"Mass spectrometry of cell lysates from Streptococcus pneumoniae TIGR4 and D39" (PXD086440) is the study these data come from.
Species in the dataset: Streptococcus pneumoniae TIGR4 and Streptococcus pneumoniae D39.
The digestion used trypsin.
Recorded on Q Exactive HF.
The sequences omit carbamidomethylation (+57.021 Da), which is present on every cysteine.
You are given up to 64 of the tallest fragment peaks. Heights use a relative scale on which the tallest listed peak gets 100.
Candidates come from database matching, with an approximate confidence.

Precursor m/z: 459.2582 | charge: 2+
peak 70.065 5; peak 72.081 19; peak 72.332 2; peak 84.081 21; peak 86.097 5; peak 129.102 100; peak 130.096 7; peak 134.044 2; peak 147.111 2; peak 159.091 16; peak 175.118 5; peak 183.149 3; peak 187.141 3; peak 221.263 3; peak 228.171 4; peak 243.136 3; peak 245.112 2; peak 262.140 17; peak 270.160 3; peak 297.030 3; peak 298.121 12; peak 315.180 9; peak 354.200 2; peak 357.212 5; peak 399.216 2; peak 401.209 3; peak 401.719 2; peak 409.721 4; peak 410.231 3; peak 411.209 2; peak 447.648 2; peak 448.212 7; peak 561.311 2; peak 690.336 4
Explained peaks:
| m/z | ion |
|---|---|
| 134.044 | y1 |
| 262.140 | y2 |
| 448.212 | y3 |
| 561.311 | y4 |
| 690.336 | y5 |
| 409.721 | y6++ |
| 228.171 | b2 |
| 357.212 | b3 |
| 245.112 | y2-NH3 |
| 401.209 | y6-NH3++ |
| 72.081 | V immonium |
| 84.081 | K-NH3 immonium |
| 86.097 | L/I immonium |
| 159.091 | W immonium |
Match: VKELWKD
Match confidence: 99%
Alternatives: -
PTMs: none
Formula: C43H68N10O12
Precursor mass error: +0.0 ppm
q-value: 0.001
Source protein: ABC transporter, ATP-binding protein (SPD_2057, A0A0H2ZME2)
Location: 534-540
Order not shown by the fragments: none